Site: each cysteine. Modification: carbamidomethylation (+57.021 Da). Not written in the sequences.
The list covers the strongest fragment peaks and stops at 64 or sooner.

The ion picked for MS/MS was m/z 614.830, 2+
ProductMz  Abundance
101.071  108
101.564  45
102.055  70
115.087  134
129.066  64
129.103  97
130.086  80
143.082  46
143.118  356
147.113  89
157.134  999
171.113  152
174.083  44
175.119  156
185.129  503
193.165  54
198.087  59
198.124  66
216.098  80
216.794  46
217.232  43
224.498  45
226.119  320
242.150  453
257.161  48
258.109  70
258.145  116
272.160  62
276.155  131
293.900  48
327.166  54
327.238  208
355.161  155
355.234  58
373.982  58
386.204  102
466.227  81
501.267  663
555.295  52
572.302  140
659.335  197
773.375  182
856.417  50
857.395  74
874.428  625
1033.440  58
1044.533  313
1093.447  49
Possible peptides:
1) AIGITNSAPQEK (prob. 99%)
Modifications: none; Molecular formula: C52H89N15O19; Calculated monoisotopic mass: 1227.6459 Da; Explained intensity: 85%; Backbone bonds with an ion: 9 of 11; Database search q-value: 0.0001; From protein: Vitellogenin domain-containing protein (Bm14109, A0A4E9FEZ1); Protein positions: 261-272; Organism: Brugia malayi; Precursor neutral mass: 1227.645 Da
Explained peaks:
imm(Q): 101.071
imm(E): 102.055
y1-H2O: 129.103
y1-NH3: 130.086
internal-IG-CO: 143.118
y1: 147.113
a2: 157.134
internal-IG: 171.113
b2: 185.129
internal-TN-H2O: 198.087
internal-PQ-CO: 198.124
internal-TN: 216.098
internal-PQ: 226.119
b3: 242.150
internal-QE: 258.109
y2-H2O: 258.145
internal-GIT: 272.160
y2: 276.155
a4: 327.238
internal-PQE: 355.161
b4: 355.234
y3-H2O: 386.204
y4: 501.267
y5: 572.302
y6: 659.335
y7: 773.375
y8-H2O: 856.417
y8-NH3: 857.395
y8: 874.428
y10: 1044.533

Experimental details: Sample organism: Brugia malayi. Recorded for this sample: material: whole worms; time: adult male; treatment: PNGase F deglycosylation in 18O water; extract: total tryptic peptides (no enrichment). The protein sample was treated with trypsin for digestion. Run on Q Exactive.